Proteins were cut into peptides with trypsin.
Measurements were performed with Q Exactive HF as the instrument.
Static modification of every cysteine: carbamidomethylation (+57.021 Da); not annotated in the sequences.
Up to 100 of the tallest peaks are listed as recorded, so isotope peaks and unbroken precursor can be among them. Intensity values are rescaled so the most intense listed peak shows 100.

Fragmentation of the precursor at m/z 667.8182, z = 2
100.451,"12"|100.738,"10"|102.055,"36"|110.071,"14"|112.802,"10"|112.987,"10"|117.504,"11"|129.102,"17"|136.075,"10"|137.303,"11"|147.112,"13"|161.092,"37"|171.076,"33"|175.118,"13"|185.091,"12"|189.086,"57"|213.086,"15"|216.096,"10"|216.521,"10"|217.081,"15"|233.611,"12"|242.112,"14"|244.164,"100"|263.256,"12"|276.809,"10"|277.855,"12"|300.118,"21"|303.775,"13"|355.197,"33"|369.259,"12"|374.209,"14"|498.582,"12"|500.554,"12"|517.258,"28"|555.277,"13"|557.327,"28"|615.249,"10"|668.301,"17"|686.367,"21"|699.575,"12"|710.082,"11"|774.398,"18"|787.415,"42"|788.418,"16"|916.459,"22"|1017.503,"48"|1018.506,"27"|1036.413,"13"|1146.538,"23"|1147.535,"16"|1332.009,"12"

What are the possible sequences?
TSETETEALEPK, 99%

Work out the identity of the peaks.
* 244.164 = y2
* 189.086 = b2
* 1017.503 = y9
* 787.415 = y7
* 161.092 = a2
* 102.055 = imm. E
* 171.076 = b2-H2O
* 355.197 = y3-H2O
* 557.327 = y5
* 1018.506 = y9 isotope
* 1146.538 = y10
* 916.459 = y8
* 686.367 = y6
* 300.118 = b3-H2O
* 129.102 = y1-H2O
* 1147.535 = y10 isotope
* 788.418 = y7 isotope
* 217.081 = internal SE
* 147.112 = y1

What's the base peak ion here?
m/z 244.164 = y2; the last 2 residues (PK), charge 1+.

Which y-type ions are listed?
y1, y2, y5, y6, y7, y8, y9 and y10.

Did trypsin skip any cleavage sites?
Missed sites: 0.

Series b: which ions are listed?
b2.